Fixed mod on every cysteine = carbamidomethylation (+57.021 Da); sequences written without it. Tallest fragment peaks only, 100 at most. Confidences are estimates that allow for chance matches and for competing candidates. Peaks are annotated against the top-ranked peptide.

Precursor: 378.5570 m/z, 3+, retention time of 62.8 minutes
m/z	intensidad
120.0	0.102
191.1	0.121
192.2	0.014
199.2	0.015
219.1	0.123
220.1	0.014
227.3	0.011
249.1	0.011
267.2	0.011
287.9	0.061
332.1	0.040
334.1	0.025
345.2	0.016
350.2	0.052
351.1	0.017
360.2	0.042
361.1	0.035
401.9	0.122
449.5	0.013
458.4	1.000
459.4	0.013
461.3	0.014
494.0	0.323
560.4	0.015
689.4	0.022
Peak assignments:
287.9 → y5++
689.4 → y6
458.4 → y8++
494.0 → y9++
219.1 → b2
191.1 → a2
401.9 → y7++ or b7++
120.0 → immonium F
What it could be:
1. FALLDLEKGK (0.99)
PTMs: none | Chemical formula: C53H88N12O15 | Precursor error: -0.0 ppm | Measured neutral mass: 1132.649 Da | Residues the ladder does not order: L6-K10

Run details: Enzyme: trypsin. Fragment m/z values are accurate only to about 0.5.